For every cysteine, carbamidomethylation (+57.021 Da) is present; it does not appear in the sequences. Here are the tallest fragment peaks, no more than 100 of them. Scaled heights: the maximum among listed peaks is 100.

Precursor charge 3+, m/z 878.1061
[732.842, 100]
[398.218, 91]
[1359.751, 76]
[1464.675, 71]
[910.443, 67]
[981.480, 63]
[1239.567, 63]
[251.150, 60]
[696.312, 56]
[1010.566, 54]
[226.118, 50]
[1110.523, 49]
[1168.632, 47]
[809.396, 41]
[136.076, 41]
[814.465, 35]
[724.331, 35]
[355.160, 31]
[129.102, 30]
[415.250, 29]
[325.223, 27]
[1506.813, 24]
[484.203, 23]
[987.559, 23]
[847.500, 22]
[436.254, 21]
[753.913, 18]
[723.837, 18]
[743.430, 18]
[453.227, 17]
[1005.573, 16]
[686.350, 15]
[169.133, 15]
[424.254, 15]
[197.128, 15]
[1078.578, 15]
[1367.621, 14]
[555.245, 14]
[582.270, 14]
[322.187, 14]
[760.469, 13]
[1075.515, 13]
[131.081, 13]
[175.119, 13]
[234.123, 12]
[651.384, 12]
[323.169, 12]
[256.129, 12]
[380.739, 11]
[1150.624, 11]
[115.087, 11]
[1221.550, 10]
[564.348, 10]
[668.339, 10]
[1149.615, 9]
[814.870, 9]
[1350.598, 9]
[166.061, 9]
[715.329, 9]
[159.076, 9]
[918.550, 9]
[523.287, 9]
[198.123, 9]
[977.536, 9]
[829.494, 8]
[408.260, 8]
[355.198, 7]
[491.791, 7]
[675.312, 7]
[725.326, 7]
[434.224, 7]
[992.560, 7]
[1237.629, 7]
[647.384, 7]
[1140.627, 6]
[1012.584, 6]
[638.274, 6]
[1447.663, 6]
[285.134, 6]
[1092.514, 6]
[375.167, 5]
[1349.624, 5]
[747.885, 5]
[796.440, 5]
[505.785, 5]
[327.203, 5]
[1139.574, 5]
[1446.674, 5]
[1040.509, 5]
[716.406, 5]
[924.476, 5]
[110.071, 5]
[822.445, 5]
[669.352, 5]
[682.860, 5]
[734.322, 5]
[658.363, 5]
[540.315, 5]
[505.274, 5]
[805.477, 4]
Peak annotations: a(2)+ 131.081, imm(Y) 136.076, b(2)+ 159.076, internal-PV-CO 169.133, y(1)+ 175.119, internal-PV 197.128, internal-PQ-CO 198.123, internal-PQ 226.118, b(3)+ 256.129, y(2)+ 322.187, internal-PGPA 323.169, internal-PVK 325.223, a(4)+ 327.203, internal-PQE 355.160, b(4)+ 355.198, internal-PGPAL 436.254, y(3)+ 453.227, internal-PQEE 484.203, internal-PGPALS 523.287, y(4)+ 582.270, y(11)-H2O++ 675.312, y(5)+ 696.312, b(8)-H2O+ 716.406, y(12)-H2O++ 723.837, y(12)-NH3++ 724.331, y(12)++ 732.842, y(6)+ 809.396, y(7)+ 910.443, y(8)+ 981.480, b(11)-H2O+ 987.559, b(11)+ 1005.573, y(19)++ 1075.515, y(9)-H2O+ 1092.514, y(9)+ 1110.523, b(12)-H2O+ 1150.624, b(12)+ 1168.632, y(10)-H2O+ 1221.550, y(22)++ 1237.629, y(10)+ 1239.567, y(11)-H2O+ 1349.624, y(11)-NH3+ 1350.598, y(11)+ 1367.621, y(12)-H2O+ 1446.674, y(12)-NH3+ 1447.663, y(12)+ 1464.675
Interpretation: SAPVKPGPALSYPQEEATLNEMFR
Match probability: 0.80
Close rivals: SAPVKPGPLASYPQEEATLNEMFR (confidence 0.20)
The order of two neighbouring residues is in doubt.
Neutral mass: 2631.296 Da

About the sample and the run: The sample material stems from Homo sapiens. Note that fragmentation was by HCD.